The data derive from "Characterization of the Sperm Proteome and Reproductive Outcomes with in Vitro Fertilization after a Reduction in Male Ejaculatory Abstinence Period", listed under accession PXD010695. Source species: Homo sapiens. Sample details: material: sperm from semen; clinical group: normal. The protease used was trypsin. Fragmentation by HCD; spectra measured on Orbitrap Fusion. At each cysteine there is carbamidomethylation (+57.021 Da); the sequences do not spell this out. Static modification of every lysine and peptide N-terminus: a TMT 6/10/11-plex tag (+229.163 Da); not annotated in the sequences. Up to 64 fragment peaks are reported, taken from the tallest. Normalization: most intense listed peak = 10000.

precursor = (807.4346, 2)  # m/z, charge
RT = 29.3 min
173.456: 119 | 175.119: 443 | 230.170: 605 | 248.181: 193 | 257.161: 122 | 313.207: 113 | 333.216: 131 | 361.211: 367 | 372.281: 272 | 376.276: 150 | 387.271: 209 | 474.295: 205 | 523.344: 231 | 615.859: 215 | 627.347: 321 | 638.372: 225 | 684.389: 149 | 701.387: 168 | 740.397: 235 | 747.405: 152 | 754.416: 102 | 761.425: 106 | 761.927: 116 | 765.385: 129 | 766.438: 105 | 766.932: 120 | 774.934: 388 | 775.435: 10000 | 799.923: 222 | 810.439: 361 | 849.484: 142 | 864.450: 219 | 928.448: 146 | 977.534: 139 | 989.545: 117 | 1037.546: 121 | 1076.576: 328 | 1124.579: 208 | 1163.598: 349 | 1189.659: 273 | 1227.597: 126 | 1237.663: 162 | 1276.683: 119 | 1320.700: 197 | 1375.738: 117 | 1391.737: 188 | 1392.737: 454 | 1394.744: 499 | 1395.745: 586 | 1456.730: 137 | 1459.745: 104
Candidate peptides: {"M[+15.9949]ISGMYLGEIVR": "85%"}
Formula: C68[13C]4H121N16[15N]O20S2; Calculated mass: 1612.8520 Da; Observed mass: 1612.855 Da
Assigned peaks: y_1 at 175.119 | tag ion at 230.170 | y_2-NH3 at 257.161 | y_3 at 387.271 | b_5-CH4SO at 701.387 | b_5 at 765.385 | precursor-CH4SO++ at 775.435 | y_7 at 849.484 | b_6-CH4SO at 864.450 | b_6 at 928.448 | b_7-CH4SO at 977.534 | y_9 at 1037.546 | y_10 at 1124.579 | b_9-CH4SO at 1163.598 | b_9 at 1227.597 | y_11 at 1237.663 | b_10-CH4SO at 1276.683